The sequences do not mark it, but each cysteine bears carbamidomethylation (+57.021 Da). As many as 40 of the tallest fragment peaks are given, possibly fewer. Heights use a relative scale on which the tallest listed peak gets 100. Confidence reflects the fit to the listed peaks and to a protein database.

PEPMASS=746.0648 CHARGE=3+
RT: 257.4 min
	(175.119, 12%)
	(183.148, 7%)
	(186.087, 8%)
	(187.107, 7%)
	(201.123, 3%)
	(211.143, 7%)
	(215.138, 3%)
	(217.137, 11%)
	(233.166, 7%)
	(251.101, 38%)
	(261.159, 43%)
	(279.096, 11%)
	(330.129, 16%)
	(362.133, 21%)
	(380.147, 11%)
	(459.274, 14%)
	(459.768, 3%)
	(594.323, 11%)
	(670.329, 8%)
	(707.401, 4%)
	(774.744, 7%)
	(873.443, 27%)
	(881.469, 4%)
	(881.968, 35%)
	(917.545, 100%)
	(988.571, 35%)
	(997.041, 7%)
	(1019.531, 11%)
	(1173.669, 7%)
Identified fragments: {"261.159": "y3 +GGK", "594.323": "y6 +SVF", "707.401": "y7 +L", "917.545": "y9 +PL", "459.274": "y9(2+)", "988.571": "y10 +A", "1173.669": "y12 +GQ", "279.096": "b2 +DY", "380.147": "b3 +T", "187.107": "y2-NH3", "362.133": "b3-H2O", "251.101": "a2", "183.148": "int. PL-CO", "186.087": "int. GQ", "201.123": "int. LS", "211.143": "int. PL", "215.138": "int. TL"}
Candidate: DYTLALSAEVGQAPLLSVFGGK [probable]
Elemental formula: C102H162N24O32
Precursor error: -2.7 ppm
Cleavages seen: 8 of 21
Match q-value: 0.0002
Organism: Pseudomonas putida
Observed mass: 2235.173 Da

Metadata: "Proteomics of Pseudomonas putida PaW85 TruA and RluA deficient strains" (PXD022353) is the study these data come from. The biological material was derived from Pseudomonas putida KT2440. Sample details: strain: PaW85 (KT2440 isogenic); material: whole cells; genotype: rluA deletion; medium: M9 glucose + casamino acids; time: mid-log phase. The protein sample was treated with trypsin for digestion. Instrument | LTQ Orbitrap XL.